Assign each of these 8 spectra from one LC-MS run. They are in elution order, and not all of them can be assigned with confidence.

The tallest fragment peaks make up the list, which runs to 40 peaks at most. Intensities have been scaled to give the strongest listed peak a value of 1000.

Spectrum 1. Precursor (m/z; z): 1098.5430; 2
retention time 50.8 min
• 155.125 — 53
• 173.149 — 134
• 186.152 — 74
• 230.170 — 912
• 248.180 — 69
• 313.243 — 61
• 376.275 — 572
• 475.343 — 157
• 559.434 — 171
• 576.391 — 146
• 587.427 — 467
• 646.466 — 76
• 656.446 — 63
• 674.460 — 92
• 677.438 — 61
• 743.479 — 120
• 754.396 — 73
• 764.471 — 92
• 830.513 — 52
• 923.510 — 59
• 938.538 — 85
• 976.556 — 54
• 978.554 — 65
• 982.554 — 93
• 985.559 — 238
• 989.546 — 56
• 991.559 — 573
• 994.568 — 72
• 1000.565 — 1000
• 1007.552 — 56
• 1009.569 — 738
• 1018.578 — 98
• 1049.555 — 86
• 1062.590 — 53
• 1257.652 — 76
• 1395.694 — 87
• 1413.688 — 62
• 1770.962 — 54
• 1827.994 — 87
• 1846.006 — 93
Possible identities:
* [TMT6plex]-K[TMT6plex]SS[Phospho]SYS[Phospho]SSSTTVK[TMT6plex] - 75%
* [TMT6plex]-K[TMT6plex]SSS[Phospho]YS[Phospho]SSSTTVK[TMT6plex] - 5%
Too few site-determining ions to place the modification firmly.
Peak assignments, assuming the first: 230.170 intact tag, 376.275 y(1), 475.343 y(2), 559.434 a(1), 576.391 y(3), 587.427 b(1), 646.466 a(2), 656.446 b(2)-H2O, 674.460 b(2), 677.438 y(4), 743.479 b(3)-H3PO4, 764.471 y(5), 830.513 b(4)-H3PO4, 938.538 y(7), 1007.552 y(8)-H3PO4, 1049.555 parent-H3PO4++, 1257.652 y(10)-H3PO4

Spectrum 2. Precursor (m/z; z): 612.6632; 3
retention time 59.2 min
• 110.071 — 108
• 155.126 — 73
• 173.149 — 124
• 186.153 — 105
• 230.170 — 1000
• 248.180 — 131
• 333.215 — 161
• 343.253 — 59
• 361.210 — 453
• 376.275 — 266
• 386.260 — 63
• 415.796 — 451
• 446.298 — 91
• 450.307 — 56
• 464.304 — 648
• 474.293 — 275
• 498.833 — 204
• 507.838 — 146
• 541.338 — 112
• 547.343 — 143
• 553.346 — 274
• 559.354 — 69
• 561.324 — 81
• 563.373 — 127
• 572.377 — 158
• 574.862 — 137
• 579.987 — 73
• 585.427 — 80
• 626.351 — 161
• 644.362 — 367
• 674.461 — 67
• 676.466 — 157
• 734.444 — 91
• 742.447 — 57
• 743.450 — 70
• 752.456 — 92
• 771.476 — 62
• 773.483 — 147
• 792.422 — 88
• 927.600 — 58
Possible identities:
* [TMT6plex]-MIST[Phospho]PS[Phospho]PK[TMT6plex]K[TMT6plex] - 98%
Peak assignments: 230.170 intact tag, 333.215 a(1), 361.210 b(1), 376.275 y(1), 415.796 y(3)++, 446.298 a(2), 450.307 y(4)-H3PO4++, 474.293 b(2), 498.833 y(5)-H3PO4++, 561.324 b(3), 644.362 b(4)-H3PO4

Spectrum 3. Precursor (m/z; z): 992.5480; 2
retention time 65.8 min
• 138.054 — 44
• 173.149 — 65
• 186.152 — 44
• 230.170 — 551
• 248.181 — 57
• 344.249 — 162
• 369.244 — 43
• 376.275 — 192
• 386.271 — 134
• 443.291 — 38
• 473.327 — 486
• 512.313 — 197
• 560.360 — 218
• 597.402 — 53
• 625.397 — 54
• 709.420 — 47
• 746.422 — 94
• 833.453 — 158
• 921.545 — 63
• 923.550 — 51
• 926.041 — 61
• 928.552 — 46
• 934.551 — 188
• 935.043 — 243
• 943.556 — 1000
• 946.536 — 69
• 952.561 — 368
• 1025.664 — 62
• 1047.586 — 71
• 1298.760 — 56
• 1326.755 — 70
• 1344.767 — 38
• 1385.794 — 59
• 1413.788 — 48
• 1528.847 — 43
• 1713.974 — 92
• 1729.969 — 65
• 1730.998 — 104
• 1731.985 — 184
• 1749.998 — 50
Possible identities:
* [TMT6plex]-RGS[Phospho]LTLTISGESPK[TMT6plex] - 85%
* [TMT6plex]-RGSLT[Phospho]LTISGESPK[TMT6plex] - 15%
Too few site-determining ions to place the modification firmly.
Peak assignments, assuming the first: 230.170 intact tag, 376.275 y(1), 386.271 b(1), 443.291 b(2), 473.327 y(2), 512.313 b(3)-H3PO4, 560.360 y(3), 625.397 b(4)-H3PO4, 746.422 y(5), 833.453 y(6), 943.556 parent-H3PO4++, 946.536 y(7), 1047.586 y(8), 1326.755 b(11)-H3PO4, 1413.788 b(12)-H3PO4

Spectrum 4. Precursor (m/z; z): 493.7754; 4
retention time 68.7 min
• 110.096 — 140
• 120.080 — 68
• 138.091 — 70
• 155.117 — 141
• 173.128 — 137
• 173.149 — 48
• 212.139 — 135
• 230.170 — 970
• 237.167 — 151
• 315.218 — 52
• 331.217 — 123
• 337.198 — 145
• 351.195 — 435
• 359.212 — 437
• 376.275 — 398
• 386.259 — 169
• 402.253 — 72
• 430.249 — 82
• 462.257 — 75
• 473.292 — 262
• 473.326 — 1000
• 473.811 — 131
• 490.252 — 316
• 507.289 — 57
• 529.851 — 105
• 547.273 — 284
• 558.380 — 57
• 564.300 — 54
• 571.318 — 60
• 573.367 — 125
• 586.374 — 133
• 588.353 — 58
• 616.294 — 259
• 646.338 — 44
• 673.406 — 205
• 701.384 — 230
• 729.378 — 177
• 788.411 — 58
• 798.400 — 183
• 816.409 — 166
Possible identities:
* [TMT6plex]-EMGS[Phospho]LSIK[TMT6plex]DPK[TMT6plex] - 95%
Peak assignments: 230.170 intact tag, 237.167 y(2)++, 331.217 a(1), 359.212 b(1), 376.275 y(1), 462.257 a(2), 473.292 int. K[TMT6plex]D, 473.326 y(2), 490.252 b(2), 529.851 y(5)++, 547.273 b(3), 558.380 int. SIK[TMT6plex], 573.367 y(6)++, 586.374 int. IK[TMT6plex]D, 588.353 y(3), 616.294 b(4)-H3PO4, 673.406 int. SIK[TMT6plex]D, 729.378 b(5)-H3PO4, 816.409 b(6)-H3PO4

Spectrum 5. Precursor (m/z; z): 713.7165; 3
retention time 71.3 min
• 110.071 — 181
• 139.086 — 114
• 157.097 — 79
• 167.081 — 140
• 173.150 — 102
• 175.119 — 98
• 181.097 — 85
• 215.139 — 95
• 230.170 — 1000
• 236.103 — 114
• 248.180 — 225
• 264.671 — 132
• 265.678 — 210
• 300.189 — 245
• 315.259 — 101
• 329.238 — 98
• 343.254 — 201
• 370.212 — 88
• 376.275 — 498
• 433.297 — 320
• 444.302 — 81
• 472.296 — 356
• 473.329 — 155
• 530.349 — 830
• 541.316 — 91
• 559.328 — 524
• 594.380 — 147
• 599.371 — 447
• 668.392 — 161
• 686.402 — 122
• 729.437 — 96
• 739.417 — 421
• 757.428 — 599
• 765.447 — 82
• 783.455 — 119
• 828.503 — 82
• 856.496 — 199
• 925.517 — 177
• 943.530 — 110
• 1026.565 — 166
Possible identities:
* [TMT6plex]-LESPTVSTLTPSS[Phospho]PGK[TMT6plex] - 95%
Peak assignments: 215.139 int. TL, 230.170 intact tag, 265.678 y(3)++, 300.189 y(4)-H3PO4++, 315.259 a(1), 343.254 b(1), 376.275 y(1), 433.297 y(2), 444.302 a(2), 472.296 b(2), 530.349 y(3), 541.316 b(3)-H2O, 559.328 b(3), 599.371 y(4)-H3PO4, 686.402 y(5)-H3PO4, 729.437 a(5), 739.417 b(5)-H2O, 757.428 b(5), 783.455 y(6)-H3PO4, 828.503 a(6), 856.496 b(6), 925.517 b(7)-H2O, 943.530 b(7), 1026.565 b(8)-H2O

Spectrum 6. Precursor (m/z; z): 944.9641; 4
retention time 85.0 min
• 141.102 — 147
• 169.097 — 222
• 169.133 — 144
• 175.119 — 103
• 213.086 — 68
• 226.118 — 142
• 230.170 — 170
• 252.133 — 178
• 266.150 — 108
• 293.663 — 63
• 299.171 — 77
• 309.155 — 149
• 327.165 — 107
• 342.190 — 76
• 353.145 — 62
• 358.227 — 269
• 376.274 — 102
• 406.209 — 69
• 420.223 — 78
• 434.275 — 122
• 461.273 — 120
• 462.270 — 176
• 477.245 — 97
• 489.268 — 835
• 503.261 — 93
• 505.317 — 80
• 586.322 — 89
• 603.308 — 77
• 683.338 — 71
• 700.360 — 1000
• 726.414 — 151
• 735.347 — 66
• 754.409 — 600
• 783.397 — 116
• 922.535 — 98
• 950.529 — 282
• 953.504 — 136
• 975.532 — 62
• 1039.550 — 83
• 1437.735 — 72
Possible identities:
* [TMT6plex]-GAMPPAPVPAGTPAPPGPATM[Oxidation]MPDGTLGLT[Phospho]PPTTER - 85%
Peak assignments: 141.102 int. PA-CO, 169.097 int. PA, 175.119 y(1), 213.086 int. PD, 226.118 int. PAG, 230.170 intact tag, 252.133 int. PPG, 266.150 int. PPA, 327.165 int. PAGT, 358.227 b(2), 420.223 int. PAPPG, 461.273 a(3), 462.270 int. PPAPV, 489.268 b(3), 586.322 b(4), 603.308 y(5), 683.338 y(6)-NH3, 700.360 y(6), 726.414 a(6), 754.409 b(6), 783.397 y(7)-H3PO4, 922.535 a(8), 950.529 b(8), 953.504 y(9)-H3PO4

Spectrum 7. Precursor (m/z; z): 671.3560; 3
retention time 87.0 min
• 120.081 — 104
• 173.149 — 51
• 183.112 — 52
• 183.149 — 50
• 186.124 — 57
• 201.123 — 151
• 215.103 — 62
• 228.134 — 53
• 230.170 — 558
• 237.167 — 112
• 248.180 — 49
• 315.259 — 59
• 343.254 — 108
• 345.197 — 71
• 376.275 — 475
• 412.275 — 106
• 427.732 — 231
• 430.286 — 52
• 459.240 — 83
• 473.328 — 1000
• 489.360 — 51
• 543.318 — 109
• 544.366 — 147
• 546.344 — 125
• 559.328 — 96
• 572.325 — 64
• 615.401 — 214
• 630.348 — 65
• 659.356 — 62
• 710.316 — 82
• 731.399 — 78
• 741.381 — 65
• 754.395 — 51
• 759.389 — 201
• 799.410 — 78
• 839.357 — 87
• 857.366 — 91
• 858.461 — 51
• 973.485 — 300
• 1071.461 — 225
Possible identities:
* [TMT6plex]-IS[Phospho]MSEVDLNVAAPK[TMT6plex] - 85%
* [TMT6plex]-ISMS[Phospho]EVDLNVAAPK[TMT6plex] - 10%
Too few site-determining ions to place the modification firmly.
Peak assignments, assuming the first: 215.103 int. VD, 228.134 int. LN, 230.170 intact tag, 237.167 y(2)++, 315.259 a(1), 343.254 b(1), 376.275 y(1), 412.275 b(2)-H3PO4, 473.328 y(2), 543.318 b(3)-H3PO4, 544.366 y(3), 615.401 y(4), 630.348 b(4)-H3PO4, 710.316 b(4)-H2O, 759.389 b(5)-H3PO4, 839.357 b(5)-H2O, 857.366 b(5), 858.461 b(6)-H3PO4, 973.485 b(7)-H3PO4, 1071.461 b(7)

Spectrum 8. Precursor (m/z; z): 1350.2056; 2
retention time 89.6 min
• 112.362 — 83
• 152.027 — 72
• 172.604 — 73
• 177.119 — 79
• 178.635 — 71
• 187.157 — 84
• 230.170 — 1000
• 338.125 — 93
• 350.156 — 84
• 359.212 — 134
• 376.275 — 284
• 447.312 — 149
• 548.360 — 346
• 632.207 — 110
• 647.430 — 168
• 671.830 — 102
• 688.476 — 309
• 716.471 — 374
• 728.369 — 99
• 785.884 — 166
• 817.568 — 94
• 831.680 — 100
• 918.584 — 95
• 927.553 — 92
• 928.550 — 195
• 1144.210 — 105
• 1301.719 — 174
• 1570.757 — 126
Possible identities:
* [TMT6plex]-EK[TMT6plex]PDS[Phospho]DDDLDIASLVTAK[TMT6plex] - 99%
Peak assignments: 230.170 intact tag, 359.212 b(1), 376.275 y(1), 447.312 y(2), 548.360 y(3), 647.430 y(4), 688.476 a(2), 716.471 b(2), 728.369 b(9)-H3PO4++, 785.884 b(10)-H3PO4++, 918.584 y(7), 928.550 b(4), 1570.757 b(10)-H3PO4

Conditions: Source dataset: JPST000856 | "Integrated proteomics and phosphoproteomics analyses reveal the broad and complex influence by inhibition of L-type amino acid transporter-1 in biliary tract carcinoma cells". This one is from Homo sapiens. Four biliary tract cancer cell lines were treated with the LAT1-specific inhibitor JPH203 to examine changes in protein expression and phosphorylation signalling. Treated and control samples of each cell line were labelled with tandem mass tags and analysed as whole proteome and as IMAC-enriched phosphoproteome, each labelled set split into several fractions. Experimental condition: strain: HuCCT1; material: biliary tract cancer cells; extract: IMAC phosphopeptide enrichment. Proteins were cut into peptides with trypsin. For these measurements the instrument was Q Exactive.